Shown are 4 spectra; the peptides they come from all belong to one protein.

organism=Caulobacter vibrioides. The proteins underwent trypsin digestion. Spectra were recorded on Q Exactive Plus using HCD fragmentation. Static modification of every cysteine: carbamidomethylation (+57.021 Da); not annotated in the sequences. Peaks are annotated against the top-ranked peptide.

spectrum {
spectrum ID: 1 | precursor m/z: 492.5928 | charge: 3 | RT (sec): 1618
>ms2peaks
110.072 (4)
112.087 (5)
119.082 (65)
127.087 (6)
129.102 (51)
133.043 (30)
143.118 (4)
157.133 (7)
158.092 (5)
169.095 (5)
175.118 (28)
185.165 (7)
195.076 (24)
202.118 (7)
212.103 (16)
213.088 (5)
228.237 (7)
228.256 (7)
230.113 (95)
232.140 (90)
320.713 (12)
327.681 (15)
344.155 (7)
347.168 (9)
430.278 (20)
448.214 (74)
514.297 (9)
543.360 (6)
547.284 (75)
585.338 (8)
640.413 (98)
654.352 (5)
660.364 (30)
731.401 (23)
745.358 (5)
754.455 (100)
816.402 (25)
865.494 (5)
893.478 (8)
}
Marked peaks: y1 +R at 175.12, y2 +G at 232.14, y3 +D at 347.17, y4 +T at 448.21, y5 +V at 547.28, y6 +L at 660.36, y7 +A at 731.40, b6 at 514.30, b7 +A at 585.34, b8 +C at 745.36, b9 +A at 816.40, y1-NH3 at 158.09, immonium R-NH3 at 112.09, immonium C(cam) at 133.04
Best match: SKGLGAACALVTDGR 99%
Probable second peptide in the scan: TQNPLGVVR (2+), giving b2 at 230.11, b3 at 344.16, y4 at 430.28, y5 at 543.36, y6 at 640.41, y7 at 754.46

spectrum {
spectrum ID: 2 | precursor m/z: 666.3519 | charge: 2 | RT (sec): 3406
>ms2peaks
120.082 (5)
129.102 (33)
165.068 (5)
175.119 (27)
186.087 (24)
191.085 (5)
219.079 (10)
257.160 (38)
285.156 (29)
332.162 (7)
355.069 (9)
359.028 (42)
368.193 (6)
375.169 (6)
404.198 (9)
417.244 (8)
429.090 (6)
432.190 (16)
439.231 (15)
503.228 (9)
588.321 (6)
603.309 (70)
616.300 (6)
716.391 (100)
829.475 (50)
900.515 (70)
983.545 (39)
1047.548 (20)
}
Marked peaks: y1 +R at 175.12, y3 +LE at 417.24, y5 +GE at 603.31, y6 +L at 716.39, y7 +I at 829.48, y8 +A at 900.52, y9 +M(ox) at 1047.55, b3 +AGG at 186.09, b4 +V at 285.16, b5 +M(ox) at 432.19, b6 +A at 503.23, y9-CH4SO at 983.55, b5-CH4SO at 368.19, b6-CH4SO at 439.23, a4 at 257.16, a5 at 404.20, internal M(ox)A-CO at 191.09, internal M(ox)A at 219.08, internal M(ox)AI at 332.16, internal GVM(ox)A at 375.17
Best match: AGGVM(ox)AILGELER 99%

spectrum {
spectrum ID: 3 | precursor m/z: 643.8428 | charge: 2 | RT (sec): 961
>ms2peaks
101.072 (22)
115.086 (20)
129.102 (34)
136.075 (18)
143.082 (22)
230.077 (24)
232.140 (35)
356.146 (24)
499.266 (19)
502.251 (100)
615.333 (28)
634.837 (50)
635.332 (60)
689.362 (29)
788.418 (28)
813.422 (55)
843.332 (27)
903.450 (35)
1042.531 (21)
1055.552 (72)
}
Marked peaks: y2 +RG at 232.14, y6 at 689.36, y7 +V at 788.42, y8 +D at 903.45, y11++ +AVR at 615.33, b5 at 499.27, b8 +VSQ at 813.42, b10 +IE at 1055.55, y9-NH3 at 1042.53, a2 at 101.07, prec-H2O++ at 634.84, prec-NH3++ at 635.33
Best match: GAVRDVSQIERG 99%

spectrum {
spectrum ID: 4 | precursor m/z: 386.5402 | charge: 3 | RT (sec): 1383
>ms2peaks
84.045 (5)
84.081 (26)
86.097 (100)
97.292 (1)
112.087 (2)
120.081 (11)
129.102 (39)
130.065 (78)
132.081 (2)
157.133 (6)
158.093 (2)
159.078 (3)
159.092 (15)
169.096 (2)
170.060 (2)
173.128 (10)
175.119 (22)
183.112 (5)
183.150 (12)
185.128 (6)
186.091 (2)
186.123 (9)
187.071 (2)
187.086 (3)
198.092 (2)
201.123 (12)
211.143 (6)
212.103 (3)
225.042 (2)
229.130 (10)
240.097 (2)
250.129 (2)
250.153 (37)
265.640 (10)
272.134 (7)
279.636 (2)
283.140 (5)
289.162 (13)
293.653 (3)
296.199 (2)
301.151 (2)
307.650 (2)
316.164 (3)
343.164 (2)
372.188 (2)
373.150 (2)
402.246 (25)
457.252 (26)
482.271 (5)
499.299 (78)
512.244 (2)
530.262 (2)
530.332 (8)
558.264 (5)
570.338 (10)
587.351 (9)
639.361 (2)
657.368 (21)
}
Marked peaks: y1 +R at 175.12, y2 +N at 289.16, y3 +L at 402.25, y4 +P at 499.30, y4++ at 250.15, b2 +GK at 186.12, b3 +D at 301.15, b4 +A at 372.19, b5 +W at 558.26, b5++ at 279.64, y1-NH3 at 158.09, y2-NH3 at 272.13, y4-NH3 at 482.27, b2-NH3 at 169.10, b3-H2O at 283.14, internal DA-CO at 159.08, internal PL-CO at 183.15, internal DA at 187.07, internal PL at 211.14, internal DAW at 373.15, immonium K-NH3 at 84.08, immonium L/I at 86.10, immonium R-NH3 at 112.09, immonium W at 159.09
Best match: GKDAWTPLNR 99%

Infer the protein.
Dihydroxy-acid dehydratase (ilvD, B8H367).

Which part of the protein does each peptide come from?
AGGVMAILGELER (329-341), SKGLGAACALVTDGR (501-515), GKDAWTPLNR (576-585), GAVRDVSQIERG (606-617).

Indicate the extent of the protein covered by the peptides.
The peptides cover 50 of the 617 residues, i.e. 8%.